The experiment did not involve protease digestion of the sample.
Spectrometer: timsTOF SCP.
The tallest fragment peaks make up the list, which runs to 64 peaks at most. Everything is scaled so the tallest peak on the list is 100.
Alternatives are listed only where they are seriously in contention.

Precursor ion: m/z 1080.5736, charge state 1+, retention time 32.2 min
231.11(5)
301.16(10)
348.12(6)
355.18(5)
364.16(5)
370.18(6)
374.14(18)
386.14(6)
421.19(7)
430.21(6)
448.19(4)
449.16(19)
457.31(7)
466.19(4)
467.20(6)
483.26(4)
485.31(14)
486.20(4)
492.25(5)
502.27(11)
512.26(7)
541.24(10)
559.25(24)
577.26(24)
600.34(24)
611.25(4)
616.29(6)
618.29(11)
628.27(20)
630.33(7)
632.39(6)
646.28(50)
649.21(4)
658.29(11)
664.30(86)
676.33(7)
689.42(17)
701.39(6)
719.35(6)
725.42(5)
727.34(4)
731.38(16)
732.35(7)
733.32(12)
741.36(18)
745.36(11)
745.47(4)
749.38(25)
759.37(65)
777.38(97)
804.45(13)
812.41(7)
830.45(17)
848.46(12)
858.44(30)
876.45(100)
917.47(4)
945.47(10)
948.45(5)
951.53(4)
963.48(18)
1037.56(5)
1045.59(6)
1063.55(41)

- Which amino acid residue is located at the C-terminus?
  V = valine.

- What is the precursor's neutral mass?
  Evaluating 1 × (m/z − 1.00728) gives 1079.566 Da.

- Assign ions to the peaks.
  b8+: 876.45
b7+: 777.38
b6+: 664.30
b7-H2O+: 759.37
b6-H2O+: 646.28
prec-NH3+: 1063.55
b8-H2O+: 858.44
a7+: 749.38
b5-H2O+: 559.25
b5+: 577.26
b4+: 449.16
b9+: 963.48
y7+: 689.42
y8+: 804.45
a8+: 848.46
internal DGK: 301.16
b9-H2O+: 945.47
y6+: 632.39
a3+: 364.16
y9+: 951.53

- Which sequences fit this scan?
  EFDGKSLVSV
Confidence: 0.99

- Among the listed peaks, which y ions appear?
  y6, y7, y8 and y9.

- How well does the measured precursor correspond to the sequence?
  The expected m/z is 1080.5572, making the error +15.2 ppm.

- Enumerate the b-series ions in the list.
  b4, b5, b6, b7, b8 and b9.

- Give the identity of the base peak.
  The ion observed at m/z 876.45 is b8+. It represents the first 8 residues (EFDGKSLV), charge 1+.